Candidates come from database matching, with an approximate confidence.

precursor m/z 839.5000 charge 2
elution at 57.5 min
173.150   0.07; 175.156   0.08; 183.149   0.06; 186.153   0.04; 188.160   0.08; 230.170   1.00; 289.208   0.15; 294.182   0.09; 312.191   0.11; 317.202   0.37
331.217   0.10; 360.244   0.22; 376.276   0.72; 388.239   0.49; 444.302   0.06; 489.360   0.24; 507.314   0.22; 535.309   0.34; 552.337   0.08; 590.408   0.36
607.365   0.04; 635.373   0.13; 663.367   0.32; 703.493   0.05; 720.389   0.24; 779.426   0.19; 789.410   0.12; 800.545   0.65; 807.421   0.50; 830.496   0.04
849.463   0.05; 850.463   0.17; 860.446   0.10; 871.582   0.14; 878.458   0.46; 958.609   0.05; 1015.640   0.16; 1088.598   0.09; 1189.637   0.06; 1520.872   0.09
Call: (+229.16)-SAFQGSAPLTIK(+229.16)
Confidence: very strong
Modified residues: a TMT 6/10/11-plex tag on the N-terminus and a TMT 6/10/11-plex tag on K12 | Calculated mass: 1676.9867 Da | Explained intensity: 91% | Backbone bonds with an ion: 11 of 11 | From protein: Titin (Ttn, A2ASS6) | Location: 5115-5126 | Taxon: Mus musculus | Precursor neutral mass: 1676.985 Da | Order not shown by the fragments: none
Peak identities:
173.150   0.07 [?]; 175.156   0.08 [?]; 183.149   0.06 [?]; 186.153   0.04 [?]; 188.160   0.08 [?]; 230.170   1.00 [intact tag]; 289.208   0.15 [a1]; 294.182   0.09 [int. PLT-H2O]; 312.191   0.11 [int. PLT]; 317.202   0.37 [b1]
331.217   0.10 [?]; 360.244   0.22 [a2]; 376.276   0.72 [y1]; 388.239   0.49 [b2]; 444.302   0.06 [?]; 489.360   0.24 [y2]; 507.314   0.22 [a3]; 535.309   0.34 [b3]; 552.337   0.08 [?]; 590.408   0.36 [y3]
607.365   0.04 [?]; 635.373   0.13 [a4]; 663.367   0.32 [b4]; 703.493   0.05 [y4]; 720.389   0.24 [b5]; 779.426   0.19 [a6]; 789.410   0.12 [b6-H2O]; 800.545   0.65 [y5]; 807.421   0.50 [b6]; 830.496   0.04 [precursor-H2O(2+)]
849.463   0.05 [?]; 850.463   0.17 [a7]; 860.446   0.10 [b7-H2O]; 871.582   0.14 [y6]; 878.458   0.46 [b7]; 958.609   0.05 [y7]; 1015.640   0.16 [y8]; 1088.598   0.09 [b9]; 1189.637   0.06 [b10]; 1520.872   0.09 [?]

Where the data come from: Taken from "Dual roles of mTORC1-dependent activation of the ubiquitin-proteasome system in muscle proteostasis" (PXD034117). Sample: Mus musculus. Recorded for this sample: material: skeletal muscle. Peptides were generated by digestion with trypsin. Instrument for these spectra: Q Exactive HF.